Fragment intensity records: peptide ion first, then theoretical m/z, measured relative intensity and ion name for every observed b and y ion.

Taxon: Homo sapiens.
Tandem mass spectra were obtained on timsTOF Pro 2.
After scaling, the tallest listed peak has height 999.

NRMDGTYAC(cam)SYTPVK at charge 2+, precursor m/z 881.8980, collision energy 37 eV
517.219	598	b4
675.288	646	b6
838.351	544	b7
854.408	999	y7
1420.562	482	b12

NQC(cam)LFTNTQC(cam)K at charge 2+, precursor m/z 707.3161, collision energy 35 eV
307.143	532	y2
403.139	565	b3
435.202	679	y3
536.250	786	y4
650.293	672	y5
751.340	909	y6
898.409	999	y7
979.430	581	b8
1011.493	901	y8
1171.523	598	y9

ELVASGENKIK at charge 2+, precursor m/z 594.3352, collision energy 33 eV
243.134	307	b2
260.197	116	y2
342.202	513	b3
413.239	333	b4
502.335	581	y4
631.377	285	y5
686.336	275	b7
688.399	412	y6
775.431	423	y7
846.468	999	y8
928.473	233	b9
945.536	370	y9
1041.557	317	b10
1058.620	502	y10

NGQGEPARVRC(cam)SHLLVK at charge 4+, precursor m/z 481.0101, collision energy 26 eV
246.181	999	y2
300.130	679	b3
359.265	673	y3
455.230	578	b9^2
472.349	578	y4
696.440	75	y6
718.419	550	y12^2
725.342	992	b13^2
811.451	679	y14^2
856.471	503	y7

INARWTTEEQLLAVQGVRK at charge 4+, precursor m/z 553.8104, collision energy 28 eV
228.134	582	b2
303.214	768	y2
379.238	648	y7^2
435.780	798	y8^2
459.304	462	y4
486.749	613	b8^2
492.322	738	y9^2
551.270	487	b9^2
556.351	502	y10^2
587.362	999	y5
615.299	552	b10^2
620.872	728	y11^2
641.352	703	b5
685.394	502	y12^2
686.431	693	y6
735.917	753	y13^2
742.399	336	b6
757.468	276	y7
843.447	181	b7
870.552	447	y8
972.490	281	b8
983.636	321	y9
1229.591	261	b10

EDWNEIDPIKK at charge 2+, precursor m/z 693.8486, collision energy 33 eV
245.077	701	b2
431.156	412	b3
485.345	999	y4
600.372	492	y5
674.242	724	b5
713.456	473	y6
787.326	450	b6
842.498	327	y7
902.353	511	b7
956.541	303	y8

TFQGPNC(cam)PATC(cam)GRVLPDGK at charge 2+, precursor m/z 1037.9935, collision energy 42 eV
416.214	579	y4
628.366	789	y6
645.299	978	b6
805.330	999	b7
841.489	789	y8
1270.657	526	y12

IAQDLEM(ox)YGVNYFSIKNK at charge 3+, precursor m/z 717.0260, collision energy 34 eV
261.156	346	y2
313.187	418	b3
389.251	232	y3
428.214	278	b4
502.335	439	y4
541.298	457	b5
556.809	328	y9^2
589.367	203	y5
666.851	346	y11^2
670.341	475	b6
736.435	157	y6
740.369	735	y12^2
804.890	407	y13^2
817.376	453	b7
861.432	414	y14^2
899.499	185	y7
918.945	185	y15^2
982.975	999	y16^2
1001.983	364	b17^2
1013.541	260	y8
1018.493	453	y17^2
1037.461	185	b9
1112.610	132	y9
1136.529	200	b10
1169.631	296	y10
1250.572	328	b11
1413.635	228	b12
1479.730	407	y12

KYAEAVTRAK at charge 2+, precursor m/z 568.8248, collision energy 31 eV
292.166	423	b2
475.299	563	y4
574.367	435	y5
645.404	371	y6
662.351	474	b6
774.447	577	y7
845.484	999	y8
1008.547	474	y9